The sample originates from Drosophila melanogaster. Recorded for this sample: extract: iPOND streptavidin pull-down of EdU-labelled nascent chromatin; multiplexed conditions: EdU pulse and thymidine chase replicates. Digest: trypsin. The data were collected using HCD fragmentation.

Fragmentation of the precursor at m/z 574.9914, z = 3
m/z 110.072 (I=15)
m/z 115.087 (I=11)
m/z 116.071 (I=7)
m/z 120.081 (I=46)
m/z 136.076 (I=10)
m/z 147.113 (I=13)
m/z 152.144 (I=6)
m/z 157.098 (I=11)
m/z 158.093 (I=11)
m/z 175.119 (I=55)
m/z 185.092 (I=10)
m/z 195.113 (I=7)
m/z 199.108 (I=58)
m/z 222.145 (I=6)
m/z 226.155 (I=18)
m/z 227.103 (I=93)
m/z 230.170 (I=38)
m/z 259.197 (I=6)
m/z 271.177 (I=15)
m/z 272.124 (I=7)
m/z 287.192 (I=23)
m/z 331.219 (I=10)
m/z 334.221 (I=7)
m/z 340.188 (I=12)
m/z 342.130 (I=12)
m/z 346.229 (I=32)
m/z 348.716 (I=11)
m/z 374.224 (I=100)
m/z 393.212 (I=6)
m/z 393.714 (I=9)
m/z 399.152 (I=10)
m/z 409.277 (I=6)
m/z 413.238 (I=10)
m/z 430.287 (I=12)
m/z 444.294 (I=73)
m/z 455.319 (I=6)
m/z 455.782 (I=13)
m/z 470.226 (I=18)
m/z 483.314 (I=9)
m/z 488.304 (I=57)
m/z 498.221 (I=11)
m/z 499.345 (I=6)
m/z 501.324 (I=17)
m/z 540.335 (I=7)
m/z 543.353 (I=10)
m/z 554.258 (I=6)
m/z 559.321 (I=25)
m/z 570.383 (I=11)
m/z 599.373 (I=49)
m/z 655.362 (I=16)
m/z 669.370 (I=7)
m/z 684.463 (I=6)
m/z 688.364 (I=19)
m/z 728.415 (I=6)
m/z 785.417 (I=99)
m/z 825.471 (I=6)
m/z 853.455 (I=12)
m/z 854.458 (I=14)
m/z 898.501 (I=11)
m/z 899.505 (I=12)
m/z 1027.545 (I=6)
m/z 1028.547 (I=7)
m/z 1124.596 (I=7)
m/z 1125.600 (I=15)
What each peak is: 175.119 [y1], 444.294 [y4], 559.321 [y5], 688.364 [y6], 785.417 [y7], 393.212 [y7^2], 898.501 [y8], 1027.545 [y9], 1124.596 [y10], 599.373 [b4], 348.716 [b5^2], 825.471 [b6], 413.238 [b6^2], 158.093 [y1-17], 271.177 [y2-17], 272.124 [internal DGV], 340.188 [internal PEI], 342.130 [internal PED], 399.152 [internal PEDG], 498.221 [internal PEDGV], 230.170 [whole tag], 899.505 [y8 M+1], 1028.547 [y9 M+1]
Best match: GSPK(tmt)PEIPEDGVLR (prob. 0.99)
Modified residues: a TMT 6/10/11-plex tag on K4; Formula: C73[13C]4H128N19[15N]O24; Monoisotopic mass: 1721.9515 Da; Precursor error: +0.5 ppm; Explained intensity: 41%; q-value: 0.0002; Observed mass: 1721.952 Da